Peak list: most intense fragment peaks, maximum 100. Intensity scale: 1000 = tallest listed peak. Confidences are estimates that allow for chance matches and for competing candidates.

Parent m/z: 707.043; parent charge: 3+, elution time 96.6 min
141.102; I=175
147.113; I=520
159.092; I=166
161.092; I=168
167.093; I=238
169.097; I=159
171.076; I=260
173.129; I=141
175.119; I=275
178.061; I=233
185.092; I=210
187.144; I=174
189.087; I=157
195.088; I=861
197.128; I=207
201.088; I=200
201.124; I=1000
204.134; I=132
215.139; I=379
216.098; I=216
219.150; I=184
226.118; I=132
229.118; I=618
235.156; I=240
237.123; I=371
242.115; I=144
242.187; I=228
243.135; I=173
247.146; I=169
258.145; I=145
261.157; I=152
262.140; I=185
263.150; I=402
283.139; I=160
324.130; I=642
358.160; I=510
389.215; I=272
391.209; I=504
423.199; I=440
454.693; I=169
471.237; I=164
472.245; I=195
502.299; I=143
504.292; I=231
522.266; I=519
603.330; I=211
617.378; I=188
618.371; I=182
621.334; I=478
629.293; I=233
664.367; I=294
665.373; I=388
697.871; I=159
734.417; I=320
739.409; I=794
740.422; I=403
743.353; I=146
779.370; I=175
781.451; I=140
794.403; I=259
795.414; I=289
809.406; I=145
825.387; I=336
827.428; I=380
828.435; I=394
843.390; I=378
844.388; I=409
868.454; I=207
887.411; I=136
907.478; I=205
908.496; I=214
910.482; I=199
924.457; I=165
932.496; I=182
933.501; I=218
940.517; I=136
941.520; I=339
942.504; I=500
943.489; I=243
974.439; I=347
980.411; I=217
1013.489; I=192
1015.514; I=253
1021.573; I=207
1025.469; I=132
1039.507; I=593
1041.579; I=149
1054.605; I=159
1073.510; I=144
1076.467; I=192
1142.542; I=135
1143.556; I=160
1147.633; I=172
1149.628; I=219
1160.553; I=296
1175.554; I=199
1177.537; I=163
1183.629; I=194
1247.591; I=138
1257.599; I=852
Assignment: GHEVVVLKPSVSFSYEVDK
P(correct): 99%
Theoretical neutral mass: 2118.0997 Da
Share of listed intensity explained: 24%
Backbone bonds with an ion: 13 of 18
Peaks accounted for:
147.11,y1
167.09,a2
195.09,b2
262.14,y2
324.13,b3
423.20,b4
472.25,y4-H2O
522.27,b5
603.33,b6-H2O
621.33,b6
734.42,b7
887.41,y7
974.44,y8
1073.51,y9
1142.54,y10-H2O
1160.55,y10
1257.60,y11

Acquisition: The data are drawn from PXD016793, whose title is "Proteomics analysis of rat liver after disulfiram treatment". Species sampled: Rattus norvegicus. Experimental condition: strain: Sprague-Dawley; material: liver; treatment: none (standard diet alone); dose: 0 mg/kg body weight; medium: standard diet; time: 12 weeks. Proteins were digested with trypsin. The mass spectrometer used was Q Exactive, with HCD as the fragmentation method.